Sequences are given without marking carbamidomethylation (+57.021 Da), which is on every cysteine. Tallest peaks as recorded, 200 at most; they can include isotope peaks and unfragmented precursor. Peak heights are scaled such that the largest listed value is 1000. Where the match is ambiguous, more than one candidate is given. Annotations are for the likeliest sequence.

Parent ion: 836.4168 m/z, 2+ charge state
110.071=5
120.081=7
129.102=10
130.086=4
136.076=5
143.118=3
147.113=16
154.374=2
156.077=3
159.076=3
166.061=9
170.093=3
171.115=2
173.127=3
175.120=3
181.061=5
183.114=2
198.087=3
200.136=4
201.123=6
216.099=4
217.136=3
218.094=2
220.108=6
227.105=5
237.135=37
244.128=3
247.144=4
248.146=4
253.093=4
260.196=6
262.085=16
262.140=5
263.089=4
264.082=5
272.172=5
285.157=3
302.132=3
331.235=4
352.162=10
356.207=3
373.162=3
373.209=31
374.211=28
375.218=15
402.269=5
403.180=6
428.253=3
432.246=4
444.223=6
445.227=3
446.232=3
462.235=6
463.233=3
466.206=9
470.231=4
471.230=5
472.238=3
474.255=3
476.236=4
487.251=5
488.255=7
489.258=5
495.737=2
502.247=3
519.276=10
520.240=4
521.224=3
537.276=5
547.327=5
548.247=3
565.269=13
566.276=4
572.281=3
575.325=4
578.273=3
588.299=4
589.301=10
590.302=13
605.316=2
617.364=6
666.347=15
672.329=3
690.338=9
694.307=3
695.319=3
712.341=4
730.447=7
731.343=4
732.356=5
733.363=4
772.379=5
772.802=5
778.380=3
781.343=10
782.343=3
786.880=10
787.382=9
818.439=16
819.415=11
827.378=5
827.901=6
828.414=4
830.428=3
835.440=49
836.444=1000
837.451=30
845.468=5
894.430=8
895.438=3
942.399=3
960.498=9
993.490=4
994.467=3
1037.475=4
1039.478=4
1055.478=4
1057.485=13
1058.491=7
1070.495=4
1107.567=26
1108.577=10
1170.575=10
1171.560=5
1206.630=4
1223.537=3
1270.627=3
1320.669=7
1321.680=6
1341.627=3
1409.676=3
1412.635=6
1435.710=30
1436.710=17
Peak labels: b2 at 237.135, y13 at 1435.710, y10 at 1107.567, y13 M+1 at 1436.710, y1 at 147.113, b5 at 565.269, b3 at 352.162, y14^2 at 786.880, y10 M+1 at 1108.577, y1-H2O at 129.102, y14^2 M+1 at 787.382, y9 at 960.498, b4 at 466.206, immonium F at 120.081, y12 at 1320.669, y7 at 730.447, y6 at 617.364, prec-NH3^2 at 827.901, b13 at 1412.635, y2 at 260.196, y12 M+1 at 1321.680, immonium H at 110.071, b7 at 827.378, y8 at 845.468, a5 at 537.276, y4 at 402.269, y11 at 1206.630, y3 at 331.235, b9 at 1055.478, b6 at 712.341, b5 M+1 at 566.276, y1-NH3 at 130.086, b9-H2O at 1037.475, b12 at 1341.627, b8 at 942.399, y14-NH3^2 at 778.380, b6-NH3 at 695.319, b5-NH3 at 548.247
Proposed sequence: VHDNVFDDLSQAALK 0.99
Precursor error: -4.4 ppm
Intensity explained: 17%
Cleavages seen: 13 of 14
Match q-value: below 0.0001
Precursor neutral mass: 1670.819 Da
Residues the ladder does not order: S10-Q11

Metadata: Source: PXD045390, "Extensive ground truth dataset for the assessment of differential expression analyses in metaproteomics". Enzyme: trypsin. The peptide ions were fragmented by HCD; the mass spectrometer was Orbitrap Exploris 480.